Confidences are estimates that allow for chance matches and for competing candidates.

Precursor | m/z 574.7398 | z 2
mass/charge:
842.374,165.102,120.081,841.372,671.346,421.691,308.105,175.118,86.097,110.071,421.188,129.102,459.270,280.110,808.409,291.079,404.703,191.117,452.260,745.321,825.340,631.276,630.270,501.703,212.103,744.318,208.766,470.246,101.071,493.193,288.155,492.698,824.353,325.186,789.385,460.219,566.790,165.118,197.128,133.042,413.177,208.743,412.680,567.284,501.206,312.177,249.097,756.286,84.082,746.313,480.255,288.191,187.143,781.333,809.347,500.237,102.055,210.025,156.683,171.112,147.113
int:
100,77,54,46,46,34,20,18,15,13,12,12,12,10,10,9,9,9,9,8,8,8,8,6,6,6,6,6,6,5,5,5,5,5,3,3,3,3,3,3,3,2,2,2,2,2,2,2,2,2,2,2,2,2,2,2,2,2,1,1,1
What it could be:
#1 FC[Carbamidomethyl]PNC[Carbamidomethyl]GTHR (0.99)
Modified residues: carbamidomethylation on C2 and carbamidomethylation on C5
Calculated mass: 1147.4651 Da
Share of listed intensity explained: 31%
Bonds covered: 7 of 8
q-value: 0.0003
Protein: Large ribosomal subunit protein bL33 (rpmG, A0A9R0NR43)
Protein's organism: Amycolatopsis mediterranei
Ion assignments: 175.118 -> y(1) +R; 312.177 -> y(2) +H; 470.246 -> y(4) +GT; 630.270 -> y(5) +C[Carbamidomethyl]; 744.318 -> y(6) +N; 841.372 -> y(7) +P; 421.188 -> y(7) 2+; 501.206 -> y(8) 2+ +C[Carbamidomethyl]; 308.105 -> b(2) +FC[Carbamidomethyl]; 412.680 -> y(7)-NH3 2+; 280.110 -> a(2); 110.071 -> H immonium; 120.081 -> F immonium; 133.042 -> C(cam) immonium; 413.177 -> y(7)-NH3 2+ M+1

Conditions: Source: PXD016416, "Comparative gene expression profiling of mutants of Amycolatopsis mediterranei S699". Species sampled: Amycolatopsis mediterranei S699. Experimental condition: material: cells. enzyme=trypsin. The data come from Q Exactive.